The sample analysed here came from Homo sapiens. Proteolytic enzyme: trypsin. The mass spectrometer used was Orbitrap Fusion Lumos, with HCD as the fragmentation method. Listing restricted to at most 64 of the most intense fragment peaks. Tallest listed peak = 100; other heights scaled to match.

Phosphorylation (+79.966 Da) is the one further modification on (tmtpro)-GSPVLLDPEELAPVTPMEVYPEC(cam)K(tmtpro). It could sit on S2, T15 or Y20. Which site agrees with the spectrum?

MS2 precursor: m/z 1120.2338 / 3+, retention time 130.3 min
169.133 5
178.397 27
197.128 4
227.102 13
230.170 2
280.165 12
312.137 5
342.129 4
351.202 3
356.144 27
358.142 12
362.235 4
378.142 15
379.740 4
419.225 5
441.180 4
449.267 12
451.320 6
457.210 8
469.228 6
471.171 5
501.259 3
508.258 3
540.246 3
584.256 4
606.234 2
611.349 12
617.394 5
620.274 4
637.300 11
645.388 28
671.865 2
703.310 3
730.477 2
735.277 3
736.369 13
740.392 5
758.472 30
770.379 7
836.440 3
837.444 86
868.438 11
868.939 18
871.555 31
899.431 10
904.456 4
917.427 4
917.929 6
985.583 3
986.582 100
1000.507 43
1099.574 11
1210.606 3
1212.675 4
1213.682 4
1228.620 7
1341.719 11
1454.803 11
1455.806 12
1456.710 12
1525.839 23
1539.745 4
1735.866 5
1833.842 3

Modification site T15, peptide (tmtpro)-GSPVLLDPEELAPVT(ph)PMEVYPEC(cam)K(tmtpro). T15, not Y20, is consistent with y_5 at 1000.507, y_6 at 1099.574 and y_9 at 1456.710. Modification at T15 explains b_5 at 758.472, b_6 at 871.555 and b_7 at 986.582; modification at S2 does not.

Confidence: almost certain, 99%
Peak identities: 986.58 b_7, 837.44 y_4, 1000.51 y_5, 871.56 b_6, 758.47 b_5, 645.39 b_4, 356.14 PEE internal, 1525.84 b_12, 868.94 y_12-H3PO4^2 M+1, 378.14 PVT(ph) internal, 227.10 PE internal, 449.27 b_2, 611.35 y_2, 1456.71 y_9, 1455.81 b_11 M+1, 358.14 PME internal, 868.44 y_12-H3PO4^2, 1099.57 y_6, 1454.80 b_11, 1341.72 b_10, 457.21 PMEV internal, 1228.62 y_7, 770.38 y_10-H3PO4^2, 917.93 y_12^2 M+1, 451.32 y_1, 469.23 PEEL internal, 1735.87 y_12-H3PO4, 471.17 DPEE internal, 419.23 y_4^2, 169.13 PV-CO internal, 617.39 a_4, 740.39 y_3, 620.27 PMEVY internal, 917.43 y_12^2, 362.24 b_1, 1213.68 b_9 M+1, 1539.75 y_10-H3PO4, 197.13 PV internal, 1212.68 b_9, 342.13 DPE internal, 735.28 PVT(ph)PME internal, 1210.61 y_7-H2O, 1833.84 y_12, 606.23 PVT(ph)PM internal, 730.48 a_5